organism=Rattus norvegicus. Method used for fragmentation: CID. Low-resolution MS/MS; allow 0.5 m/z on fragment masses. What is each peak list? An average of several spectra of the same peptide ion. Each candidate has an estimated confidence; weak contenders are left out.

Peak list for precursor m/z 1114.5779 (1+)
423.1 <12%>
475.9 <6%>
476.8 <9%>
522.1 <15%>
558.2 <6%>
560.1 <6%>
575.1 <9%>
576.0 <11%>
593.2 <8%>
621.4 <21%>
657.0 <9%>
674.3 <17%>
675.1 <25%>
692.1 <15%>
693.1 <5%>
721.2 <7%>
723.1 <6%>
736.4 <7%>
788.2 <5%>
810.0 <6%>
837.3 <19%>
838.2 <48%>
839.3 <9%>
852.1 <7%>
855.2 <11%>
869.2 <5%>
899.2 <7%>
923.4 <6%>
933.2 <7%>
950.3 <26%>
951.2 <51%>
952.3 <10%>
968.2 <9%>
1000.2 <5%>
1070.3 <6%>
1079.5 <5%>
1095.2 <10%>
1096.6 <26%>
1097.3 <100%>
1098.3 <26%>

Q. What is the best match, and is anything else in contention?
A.
  NTYDVVYLK | 0.99

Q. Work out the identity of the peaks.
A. 423.1 [y3 +YLK] | 522.1 [y4 +V] | 621.4 [y5 +V] | 692.1 [b6] | 855.2 [b7 +Y] | 968.2 [b8 +L] | 575.1 [b5-H2O] | 674.3 [b6-H2O] | 837.3 [b7-H2O] | 838.2 [b7-NH3] | 950.3 [b8-H2O] | 951.2 [b8-NH3] | 1097.3 [prec-NH3] | 693.1 [b6 13C] | 839.3 [b7-NH3 13C] | 952.3 [b8-NH3 13C]

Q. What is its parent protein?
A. Disks large homolog 4 (Dlg4, P31016), residues 234 to 242.